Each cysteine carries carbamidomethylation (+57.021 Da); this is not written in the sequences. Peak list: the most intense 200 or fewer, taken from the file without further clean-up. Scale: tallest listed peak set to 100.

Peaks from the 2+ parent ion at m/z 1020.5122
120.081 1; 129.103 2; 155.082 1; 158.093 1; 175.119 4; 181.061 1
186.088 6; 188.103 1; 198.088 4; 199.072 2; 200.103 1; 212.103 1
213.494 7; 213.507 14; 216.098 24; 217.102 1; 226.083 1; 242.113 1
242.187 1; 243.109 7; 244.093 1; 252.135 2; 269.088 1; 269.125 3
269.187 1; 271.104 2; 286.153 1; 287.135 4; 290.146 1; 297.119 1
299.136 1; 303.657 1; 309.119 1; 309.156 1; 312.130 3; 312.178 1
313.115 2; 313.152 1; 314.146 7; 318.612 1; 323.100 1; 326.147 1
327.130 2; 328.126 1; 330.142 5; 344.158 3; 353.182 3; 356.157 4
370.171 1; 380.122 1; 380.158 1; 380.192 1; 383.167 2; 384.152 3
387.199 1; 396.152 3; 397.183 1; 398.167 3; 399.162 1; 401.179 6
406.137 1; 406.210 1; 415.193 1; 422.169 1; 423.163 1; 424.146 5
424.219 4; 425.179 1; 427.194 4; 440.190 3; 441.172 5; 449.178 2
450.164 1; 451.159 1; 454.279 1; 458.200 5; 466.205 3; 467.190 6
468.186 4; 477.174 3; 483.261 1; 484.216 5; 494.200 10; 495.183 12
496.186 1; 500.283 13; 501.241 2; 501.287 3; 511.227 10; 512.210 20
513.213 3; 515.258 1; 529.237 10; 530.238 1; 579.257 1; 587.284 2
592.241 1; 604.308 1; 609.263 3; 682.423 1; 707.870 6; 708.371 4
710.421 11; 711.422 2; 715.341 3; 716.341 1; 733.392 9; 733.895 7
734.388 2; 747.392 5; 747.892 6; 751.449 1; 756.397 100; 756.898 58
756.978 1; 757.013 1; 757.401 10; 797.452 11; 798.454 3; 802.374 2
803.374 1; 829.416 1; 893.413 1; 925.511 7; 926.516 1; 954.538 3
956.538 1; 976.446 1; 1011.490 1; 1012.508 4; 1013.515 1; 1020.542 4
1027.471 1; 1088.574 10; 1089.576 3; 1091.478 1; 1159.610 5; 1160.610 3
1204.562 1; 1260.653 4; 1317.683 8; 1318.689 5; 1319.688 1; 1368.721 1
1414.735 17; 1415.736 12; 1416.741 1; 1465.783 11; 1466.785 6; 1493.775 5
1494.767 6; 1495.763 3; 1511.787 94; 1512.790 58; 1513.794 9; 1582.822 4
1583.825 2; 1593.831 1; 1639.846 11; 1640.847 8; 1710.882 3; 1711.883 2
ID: NTNAGAPPGTAYQSPLPLS(fo)R - probable
Modified residues: formylation on S19 | Calculated mass: 2039.0072 Da | Matched intensity: 77% | Stretches of unproven order: N1-T2, P15-L16, P17-L18
Annotation: int. PG = 155.082; y1-NH3+ = 158.093; y1+ = 175.119; int. NA = 186.088; a2+ = 188.103; b2-H2O+ = 198.088; b2-NH3+ = 199.072; int. AGA = 200.103; b2+ = 216.098; b2+ M+1 = 217.102; int. NAG = 243.109; int. PPG = 252.135; int. TNA-H2O = 269.125; int. TNA = 287.135; y2+ = 290.146; b3-H2O+ = 312.130; b3-NH3+ = 313.115; int. QSP = 313.152; int. NAGA = 314.146; b3+ = 330.142; int. TNAG = 344.158; int. PPGT = 353.182; b4-H2O+ = 383.167; b4-NH3+ = 384.152; b4+ = 401.179; int. PPGTA = 424.219; b5-H2O+ = 440.190; b5-NH3+ = 441.172; b5+ = 458.200; y4-NH3+ = 483.261; y4+ = 500.283; a6+ = 501.241; y4+ M+1 = 501.287; b6-H2O+ = 511.227; b6-NH3+ = 512.210; b6-NH3+ M+1 = 513.213; b6+ = 529.237; b6+ M+1 = 530.238; int. PPGTAY = 587.284; b7-NH3+ = 609.263; y13++ = 707.870; y13++ M+1 = 708.371; y6+ = 710.421; y6+ M+1 = 711.422; y14-H2O++ = 747.392; y14-H2O++ M+1 = 747.892; y14++ = 756.397; y14++ M+1 = 756.898; y14++ M+2 = 757.401; y7+ = 797.452; y7+ M+1 = 798.454; y8+ = 925.511; y8+ M+1 = 926.516; y9+ = 1088.574; y9+ M+1 = 1089.576; y10+ = 1159.610; y10+ M+1 = 1160.610; y11+ = 1260.653; y12+ = 1317.683; y12+ M+1 = 1318.689; y12+ M+2 = 1319.688; y13+ = 1414.735; y13+ M+1 = 1415.736; y13+ M+2 = 1416.741; y14-H2O+ = 1493.775; y14-NH3+ = 1494.767; y14-NH3+ M+1 = 1495.763; y14+ = 1511.787; y14+ M+1 = 1512.790; y14+ M+2 = 1513.794; y15+ = 1582.822; y15+ M+1 = 1583.825; y16+ = 1639.846; y16+ M+1 = 1640.847; y17+ = 1710.882; y17+ M+1 = 1711.883

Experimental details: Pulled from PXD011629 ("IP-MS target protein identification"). Sample details: material: SDS-PAGE gel band of immunoprecipitate; treatment: immunoprecipitation with monoclonal antibody; extract: antibody pull-down, in-gel digest. Digest: trypsin. Dissociation method: HCD.